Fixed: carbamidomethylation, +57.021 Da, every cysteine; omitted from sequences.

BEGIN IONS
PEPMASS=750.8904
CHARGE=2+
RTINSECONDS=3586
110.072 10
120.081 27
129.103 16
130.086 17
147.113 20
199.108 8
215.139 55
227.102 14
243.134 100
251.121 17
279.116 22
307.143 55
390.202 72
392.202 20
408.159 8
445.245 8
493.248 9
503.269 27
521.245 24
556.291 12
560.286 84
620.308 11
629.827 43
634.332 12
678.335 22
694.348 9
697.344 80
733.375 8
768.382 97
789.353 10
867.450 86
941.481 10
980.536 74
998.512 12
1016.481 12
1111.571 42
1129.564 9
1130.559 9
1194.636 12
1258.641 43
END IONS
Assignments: imm H = 110.072, imm F = 120.081, y1-H2O = 129.103, y1-NH3 = 130.086, y1 = 147.113, a2 = 215.139, b2 = 243.134, FM-CO internal = 251.121, FM internal = 279.116, y2 = 307.143, b3 = 390.202, FML internal = 392.202, EFM internal = 408.159, a4 = 493.248, y4 = 503.269, b4 = 521.245, y10^2+ = 556.291, y5 = 560.286, y11^2+ = 629.827, b5 = 634.332, y12^2+ = 694.348, y6 = 697.344, y7 = 768.382, y8 = 867.450, y9 = 980.536, b9 = 998.512, y10 = 1111.571, b11 = 1194.636, y11 = 1258.641
Possible peptides:
#1 LEFMLVAHGPVCK 0.99
Mods: only the fixed ones | Theoretical neutral mass: 1499.7629 Da | Explained intensity: 90% | Organism: Homo sapiens | Stretches of unproven order: P10-V11

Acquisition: Sample origin: Homo sapiens. Sample conditions: strain: U2OS; treatment: hydroxyurea; time: 24 h; extract: His10-SUMO-2 conjugate purification (denaturing). The proteins had been digested by trypsin. Spectra were acquired by HCD fragmentation.